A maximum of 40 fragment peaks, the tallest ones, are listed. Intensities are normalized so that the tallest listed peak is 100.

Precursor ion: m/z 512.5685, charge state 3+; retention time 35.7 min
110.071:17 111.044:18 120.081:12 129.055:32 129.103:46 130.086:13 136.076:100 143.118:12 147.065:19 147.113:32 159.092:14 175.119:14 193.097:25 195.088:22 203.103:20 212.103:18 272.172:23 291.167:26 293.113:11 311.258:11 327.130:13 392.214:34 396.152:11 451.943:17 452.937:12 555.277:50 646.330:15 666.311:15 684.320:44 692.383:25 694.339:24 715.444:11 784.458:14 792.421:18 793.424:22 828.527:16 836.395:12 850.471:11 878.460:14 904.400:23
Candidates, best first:
#1 ENTSSLGYEYTGSK, fairly confident
Chemical formula: C65H98N16O27; Calculated monoisotopic mass: 1534.6787 Da; Error: +3.2 ppm; Share of listed intensity explained: 45%; Protein: Solute carrier family 22 member 16 (SLC22A16, Q86VW1); Position in protein: 107-120; Species: Homo sapiens; Neutral mass: 1534.684 Da; Residues whose order the peaks leave open: E1-L6, G7-Y8, G12-S13
Fragment ions: y1 at 147.113, y3 at 291.167, y4 at 392.214, y5 at 555.277, y6 at 684.320, y8 at 904.400, y1-H2O at 129.103, y1-NH3 at 130.086, y6-H2O at 666.311, b3-H2O at 327.130, Y immonium at 136.076

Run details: The sample is from Homo sapiens. Protease for the digest: trypsin. The method of fragmentation was HCD.